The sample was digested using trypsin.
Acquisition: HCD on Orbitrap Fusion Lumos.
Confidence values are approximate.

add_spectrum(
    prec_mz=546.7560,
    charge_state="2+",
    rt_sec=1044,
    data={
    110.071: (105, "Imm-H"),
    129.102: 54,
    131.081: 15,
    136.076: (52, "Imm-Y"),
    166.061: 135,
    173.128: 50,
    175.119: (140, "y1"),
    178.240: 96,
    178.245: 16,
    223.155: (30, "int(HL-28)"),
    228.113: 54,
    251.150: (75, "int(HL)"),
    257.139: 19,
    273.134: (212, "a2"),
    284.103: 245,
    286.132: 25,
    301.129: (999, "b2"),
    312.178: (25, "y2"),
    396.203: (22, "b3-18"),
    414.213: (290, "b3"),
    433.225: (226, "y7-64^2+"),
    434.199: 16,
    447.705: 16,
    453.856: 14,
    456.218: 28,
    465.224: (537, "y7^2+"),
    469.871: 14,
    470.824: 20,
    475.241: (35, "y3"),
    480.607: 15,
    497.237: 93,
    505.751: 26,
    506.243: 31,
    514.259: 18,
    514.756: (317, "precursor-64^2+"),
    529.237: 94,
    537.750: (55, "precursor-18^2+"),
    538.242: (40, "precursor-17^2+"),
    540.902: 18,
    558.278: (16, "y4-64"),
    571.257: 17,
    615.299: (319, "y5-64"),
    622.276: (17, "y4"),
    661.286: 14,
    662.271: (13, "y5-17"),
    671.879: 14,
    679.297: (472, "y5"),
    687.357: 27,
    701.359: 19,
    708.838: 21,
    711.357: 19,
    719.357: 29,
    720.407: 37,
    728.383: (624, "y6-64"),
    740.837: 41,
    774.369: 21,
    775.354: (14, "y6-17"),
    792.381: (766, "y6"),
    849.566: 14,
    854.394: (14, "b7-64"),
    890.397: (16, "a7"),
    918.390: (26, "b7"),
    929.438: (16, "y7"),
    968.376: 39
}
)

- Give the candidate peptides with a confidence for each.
  1) YHLGM[Oxidation]YHR (99%)

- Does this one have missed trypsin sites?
  None.